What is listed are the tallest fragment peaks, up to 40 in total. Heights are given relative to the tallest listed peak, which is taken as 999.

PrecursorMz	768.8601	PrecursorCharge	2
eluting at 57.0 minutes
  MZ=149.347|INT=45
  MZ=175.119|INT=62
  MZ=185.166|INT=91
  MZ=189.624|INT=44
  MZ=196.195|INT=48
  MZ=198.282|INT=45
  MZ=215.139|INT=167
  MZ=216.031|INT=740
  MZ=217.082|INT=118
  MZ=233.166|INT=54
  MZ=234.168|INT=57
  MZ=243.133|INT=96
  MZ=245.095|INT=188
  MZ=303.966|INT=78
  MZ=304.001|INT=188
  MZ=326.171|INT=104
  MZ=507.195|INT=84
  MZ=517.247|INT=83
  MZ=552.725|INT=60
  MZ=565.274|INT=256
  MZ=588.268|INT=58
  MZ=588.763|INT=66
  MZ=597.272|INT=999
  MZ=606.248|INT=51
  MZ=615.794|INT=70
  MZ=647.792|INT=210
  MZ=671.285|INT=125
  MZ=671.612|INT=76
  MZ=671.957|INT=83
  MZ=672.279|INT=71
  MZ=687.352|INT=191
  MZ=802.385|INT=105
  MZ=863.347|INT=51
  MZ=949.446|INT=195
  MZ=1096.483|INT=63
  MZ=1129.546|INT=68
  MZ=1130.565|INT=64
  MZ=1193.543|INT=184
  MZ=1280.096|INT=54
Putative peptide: EITPM[Oxidation]FDGLNNNR
Confidence: 0.99
Modified residues: oxidation on M5
Molecular formula: C64H101N19O23S
Intensity explained: 57%
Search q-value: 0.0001
Source protein: Phosphodiesterase (pde6c, Q6P4P8)
Protein positions: 792-804
Protein's organism: Danio rerio
Stretches of unproven order: E1-I2, G8-L9
Interpreted peaks: 175.119 = y1, 517.247 = y4, 687.352 = y6, 802.385 = y7, 949.446 = y8, 1096.483 = y9, 1193.543 = y10, 597.272 = y10++, 647.792 = y11++, 243.133 = b2, 588.268 = b5, 565.274 = y10-CH4SO++, 588.763 = y10-NH3++, 615.794 = y11-CH4SO++, 326.171 = b3-H2O, 215.139 = a2, 245.095 = PM[Oxidation] internal

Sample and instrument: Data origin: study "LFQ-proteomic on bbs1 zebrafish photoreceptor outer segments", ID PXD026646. The sample is from Danio rerio. Sample conditions: material: photoreceptor outer segments (retina); genotype: bbs1 knockout; time: adult, 5 months; extract: sucrose gradient enriched outer segments. The proteins had been digested by trypsin. How were the spectra acquired? On Q Exactive HF, using HCD.